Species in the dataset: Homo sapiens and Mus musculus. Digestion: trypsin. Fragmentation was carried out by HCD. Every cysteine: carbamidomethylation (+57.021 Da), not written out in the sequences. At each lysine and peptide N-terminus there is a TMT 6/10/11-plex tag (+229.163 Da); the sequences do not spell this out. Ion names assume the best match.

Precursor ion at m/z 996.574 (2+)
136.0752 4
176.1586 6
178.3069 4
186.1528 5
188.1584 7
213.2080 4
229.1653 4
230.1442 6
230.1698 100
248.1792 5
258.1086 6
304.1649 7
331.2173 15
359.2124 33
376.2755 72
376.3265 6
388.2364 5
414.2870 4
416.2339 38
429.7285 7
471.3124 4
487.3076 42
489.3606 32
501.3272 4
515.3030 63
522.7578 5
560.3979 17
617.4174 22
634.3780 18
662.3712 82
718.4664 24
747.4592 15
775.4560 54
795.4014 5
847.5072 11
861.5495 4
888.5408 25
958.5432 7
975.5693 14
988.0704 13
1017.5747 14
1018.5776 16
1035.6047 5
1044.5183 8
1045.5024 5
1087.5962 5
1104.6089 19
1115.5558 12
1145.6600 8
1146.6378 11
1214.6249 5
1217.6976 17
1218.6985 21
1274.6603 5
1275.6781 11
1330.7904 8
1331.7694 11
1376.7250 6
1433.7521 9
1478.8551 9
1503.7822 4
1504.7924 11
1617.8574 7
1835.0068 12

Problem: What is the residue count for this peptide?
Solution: It contains 14 residues.

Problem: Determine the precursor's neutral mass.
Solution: 1991.133 Da, where the mass equals 2 times (m/z − 1.00728).

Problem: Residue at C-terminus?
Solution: K, lysine.

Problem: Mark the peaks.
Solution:
m/z 376.2755: y1+
m/z 489.3606: y2+
m/z 560.3979: y3+
m/z 617.4174: y4+
m/z 718.4664: y5+
m/z 847.5072: y6+
m/z 975.5693: y7+
m/z 1104.6089: y8+
m/z 1217.6976: y9+
m/z 1330.7904: y10+
m/z 359.2124: b1+
m/z 416.2339: b2+
m/z 515.3030: b3+
m/z 662.3712: b4+
m/z 775.4560: b5+
m/z 888.5408: b6+
m/z 1017.5747: b7+
m/z 1503.7822: b12+
m/z 958.5432: y7-NH3+
m/z 331.2173: a1+
m/z 388.2364: a2+
m/z 487.3076: a3+
m/z 634.3780: a4+
m/z 747.4592: a5+
m/z 988.0704: prec-NH3++
m/z 258.1086: int(EQ)
m/z 304.1649: int(GVF)
m/z 230.1698: intact tag
m/z 1018.5776: b7+ 13C
m/z 1218.6985: y9+ 13C

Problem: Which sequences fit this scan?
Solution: EGVFIIEQETGAIK
Probability correct: 99%